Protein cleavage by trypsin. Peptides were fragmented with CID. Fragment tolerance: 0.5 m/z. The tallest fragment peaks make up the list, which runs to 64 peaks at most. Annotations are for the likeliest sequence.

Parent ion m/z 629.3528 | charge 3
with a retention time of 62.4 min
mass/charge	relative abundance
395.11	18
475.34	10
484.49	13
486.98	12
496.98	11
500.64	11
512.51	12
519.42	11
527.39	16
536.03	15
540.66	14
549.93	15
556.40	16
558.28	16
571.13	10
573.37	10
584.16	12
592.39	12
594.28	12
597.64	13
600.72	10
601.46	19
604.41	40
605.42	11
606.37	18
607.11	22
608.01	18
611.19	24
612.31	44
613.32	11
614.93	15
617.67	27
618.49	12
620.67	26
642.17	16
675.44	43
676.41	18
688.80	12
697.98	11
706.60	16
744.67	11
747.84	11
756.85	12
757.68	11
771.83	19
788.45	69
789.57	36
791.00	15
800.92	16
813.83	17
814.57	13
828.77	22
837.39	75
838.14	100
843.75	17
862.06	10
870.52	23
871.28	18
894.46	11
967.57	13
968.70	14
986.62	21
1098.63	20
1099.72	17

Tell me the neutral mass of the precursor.
1885.037 Da, calculated as (m/z − 1.00728) × 3.

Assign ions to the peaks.
ion	m/z
y4	475.34
y5	604.41
y6	675.44
y7	788.45
y13(2+)	744.67
y15(2+)	837.39
b10	1098.63
b10(2+)	549.93
b11(2+)	606.37
b12(2+)	642.17
b13(2+)	706.60
b14(2+)	756.85
b15(2+)	813.83
b16(2+)	870.52
y5 iso1	605.42
y6 iso1	676.41
y7 iso1	789.57
b10 iso1	1099.72

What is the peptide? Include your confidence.
#1 VLADIEDKTILAETINK: confident

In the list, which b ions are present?
b10, b11, b12, b13, b14, b15 and b16.

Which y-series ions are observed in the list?
y4, y5, y6, y7, y13 and y15.